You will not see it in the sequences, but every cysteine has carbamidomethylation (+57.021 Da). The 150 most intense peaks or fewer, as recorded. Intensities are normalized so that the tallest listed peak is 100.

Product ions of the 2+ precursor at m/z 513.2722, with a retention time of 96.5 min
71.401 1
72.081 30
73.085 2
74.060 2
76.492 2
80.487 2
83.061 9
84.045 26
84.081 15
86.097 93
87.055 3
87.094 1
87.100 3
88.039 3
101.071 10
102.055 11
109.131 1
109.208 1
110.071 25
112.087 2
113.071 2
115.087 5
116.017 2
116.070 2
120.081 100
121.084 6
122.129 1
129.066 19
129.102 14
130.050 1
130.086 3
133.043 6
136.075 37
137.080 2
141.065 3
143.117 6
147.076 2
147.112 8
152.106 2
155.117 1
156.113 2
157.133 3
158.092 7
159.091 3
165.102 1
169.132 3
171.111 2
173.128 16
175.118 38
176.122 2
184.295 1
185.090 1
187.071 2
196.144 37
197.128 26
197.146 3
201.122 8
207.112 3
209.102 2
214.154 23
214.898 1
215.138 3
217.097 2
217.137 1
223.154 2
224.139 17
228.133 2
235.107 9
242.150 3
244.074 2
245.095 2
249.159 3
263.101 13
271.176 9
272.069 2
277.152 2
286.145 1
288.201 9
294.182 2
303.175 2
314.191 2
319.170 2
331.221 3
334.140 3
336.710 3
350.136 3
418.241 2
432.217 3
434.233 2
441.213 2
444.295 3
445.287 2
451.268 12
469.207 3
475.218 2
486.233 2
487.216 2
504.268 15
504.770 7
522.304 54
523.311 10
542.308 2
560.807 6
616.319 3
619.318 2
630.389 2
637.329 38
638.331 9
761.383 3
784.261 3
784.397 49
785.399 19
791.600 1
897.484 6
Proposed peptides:
1. QLFDAYLR (prob. 99%)
PTMs: none
Formula: C48H72N12O13
Theoretical neutral mass: 1024.5342 Da
Error: -4.2 ppm
Intensity explained: 65%
From protein: ABCB8 (MEDL_47191, A0A8S3TLP8)
Position in protein: 192-199
Protein's organism: Mytilus edulis
Observed mass: 1024.530 Da
Order not fixed by the main ion series: none
Labelled peaks: 175.118 y1, 288.201 y2, 451.268 y3, 522.304 y4, 637.329 y5, 319.170 y5++, 784.397 y6, 897.484 y7, 242.150 b2, 158.092 y1-NH3, 271.176 y2-NH3, 434.233 y3-NH3, 619.318 y5-H2O, 224.139 b2-H2O, 486.233 b4-H2O, 487.216 b4-NH3, 101.071 a1, 214.154 a2, 504.268 precursor-H2O++, 187.071 internal DA, 207.112 internal AY-CO, 235.107 internal AY, 249.159 internal YL-CO, 263.101 internal FD, 277.152 internal YL, 334.140 internal FDA, 350.136 internal DAY, 84.045 imm(Q-NH3), 86.097 imm(L/I), 88.039 imm(D), 112.087 imm(R-NH3), 120.081 imm(F), 136.075 imm(Y), 87.100 imm(L/I) M+1, 121.084 imm(F) M+1, 137.080 imm(Y) M+1, 176.122 y1 M+1, 504.770 precursor-H2O++ M+1, 523.311 y4 M+1, 638.331 y5 M+1, 785.399 y6 M+1

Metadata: Sample: Mytilus edulis. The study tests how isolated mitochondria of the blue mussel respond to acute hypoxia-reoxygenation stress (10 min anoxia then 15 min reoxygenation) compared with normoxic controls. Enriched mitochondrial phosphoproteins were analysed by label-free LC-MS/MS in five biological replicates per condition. Experimental condition: material: digestive gland mitochondria; extract: phosphoprotein enrichment; treatment: hypoxia-reoxygenation (10 min anoxia, 15 min reoxygenation). The proteins had been digested by trypsin. Instrument = Q Exactive.